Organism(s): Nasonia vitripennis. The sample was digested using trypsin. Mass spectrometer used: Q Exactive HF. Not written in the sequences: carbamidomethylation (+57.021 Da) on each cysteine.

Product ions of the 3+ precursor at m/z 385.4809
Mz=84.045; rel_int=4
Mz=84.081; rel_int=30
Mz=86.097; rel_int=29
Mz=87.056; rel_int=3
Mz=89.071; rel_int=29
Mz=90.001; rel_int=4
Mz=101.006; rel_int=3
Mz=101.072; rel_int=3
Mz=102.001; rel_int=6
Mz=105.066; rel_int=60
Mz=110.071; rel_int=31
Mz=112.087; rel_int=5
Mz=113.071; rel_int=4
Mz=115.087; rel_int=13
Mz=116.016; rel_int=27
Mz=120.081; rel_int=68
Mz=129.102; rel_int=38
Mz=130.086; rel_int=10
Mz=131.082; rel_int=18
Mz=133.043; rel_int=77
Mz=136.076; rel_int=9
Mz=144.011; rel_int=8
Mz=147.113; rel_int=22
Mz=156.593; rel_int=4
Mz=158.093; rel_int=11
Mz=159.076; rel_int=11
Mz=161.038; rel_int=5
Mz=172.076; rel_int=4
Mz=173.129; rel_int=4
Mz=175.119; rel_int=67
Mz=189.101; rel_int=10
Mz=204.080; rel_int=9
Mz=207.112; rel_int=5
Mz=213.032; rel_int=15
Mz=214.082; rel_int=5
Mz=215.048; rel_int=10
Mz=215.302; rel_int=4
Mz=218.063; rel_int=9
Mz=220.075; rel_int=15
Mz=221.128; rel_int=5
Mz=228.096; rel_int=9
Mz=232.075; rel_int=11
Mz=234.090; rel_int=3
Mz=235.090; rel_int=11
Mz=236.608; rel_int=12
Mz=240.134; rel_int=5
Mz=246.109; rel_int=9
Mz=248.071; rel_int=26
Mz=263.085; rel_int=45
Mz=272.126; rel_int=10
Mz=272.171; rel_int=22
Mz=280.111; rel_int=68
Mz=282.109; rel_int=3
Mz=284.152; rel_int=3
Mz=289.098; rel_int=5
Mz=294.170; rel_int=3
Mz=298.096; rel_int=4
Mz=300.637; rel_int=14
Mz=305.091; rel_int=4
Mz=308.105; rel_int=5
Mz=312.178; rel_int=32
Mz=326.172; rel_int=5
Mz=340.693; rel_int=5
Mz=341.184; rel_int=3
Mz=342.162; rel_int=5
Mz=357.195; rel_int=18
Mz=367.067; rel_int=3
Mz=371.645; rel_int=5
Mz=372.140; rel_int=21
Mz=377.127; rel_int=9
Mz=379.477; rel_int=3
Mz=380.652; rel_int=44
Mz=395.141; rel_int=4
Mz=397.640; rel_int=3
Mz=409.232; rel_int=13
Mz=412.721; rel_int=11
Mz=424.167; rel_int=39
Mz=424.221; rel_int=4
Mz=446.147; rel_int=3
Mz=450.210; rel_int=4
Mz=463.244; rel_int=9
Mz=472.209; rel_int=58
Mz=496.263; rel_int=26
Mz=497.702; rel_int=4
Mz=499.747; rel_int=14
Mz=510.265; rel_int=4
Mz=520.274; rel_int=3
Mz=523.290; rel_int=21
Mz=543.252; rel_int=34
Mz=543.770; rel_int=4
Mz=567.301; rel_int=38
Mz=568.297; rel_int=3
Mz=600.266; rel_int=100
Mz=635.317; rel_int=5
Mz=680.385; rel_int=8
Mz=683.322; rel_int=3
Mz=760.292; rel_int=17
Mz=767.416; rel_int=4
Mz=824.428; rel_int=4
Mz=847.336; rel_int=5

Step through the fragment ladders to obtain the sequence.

Precursor (3+) at m/z 385.4809: neutral mass 1153.421 Da.

Start at 19.018 (water plus a proton) and follow the y series from the C-terminus:
y1 175.119: +156.101 = R
y2 312.178: +137.059 = H
y3 472.209: +160.031 = C(+57.02)
y4 543.252: +71.043 = A
y5 600.266: +57.014 = G
y6 760.292: +160.026 = C(+57.02)
y7 847.336: +87.044 = S
End of the y ladder to MH+: 307.09 = a gap that fits C(+57.02) + F (order open)

For the b series, read from the N-terminus and start from a proton (1.007):
b2 308.105: +307.098 = a gap that fits C(+57.02) + F (order open)
b3 395.141: +87.036 = S

What the steps support is [gap 307.098]SCGACHR; they leave the rest open.

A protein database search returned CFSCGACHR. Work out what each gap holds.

C(+57.02)F weighs 307.099, for the gap of 307.098.
Calculated mass 1153.422 Da; observed 1153.421 Da.

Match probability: 99%
Peak identities:
H immonium: 110.07
R-NH3 immonium: 112.09
F immonium: 120.08
a1: 133.04
y2++: 156.59
y1-NH3: 158.09
y1: 175.12
int. AC-CO: 204.08
int. SC-CO: 220.08
y3-NH3++: 228.10
int. AC: 232.08
y3++: 236.61
int. SC: 248.07
y4++: 272.13
a2: 280.11
int. CGA: 289.10
int. CH: 298.10
y5++: 300.64
int. SCG: 305.09
b2: 308.11
y2: 312.18
y6-NH3++: 372.14
b3-H2O: 377.13
precursor-H2O+++: 379.48
y6++: 380.65
b3: 395.14
y7++: 424.17
y3: 472.21
y8++: 497.70
y4: 543.25
y5: 600.27
y6: 760.29
y7: 847.34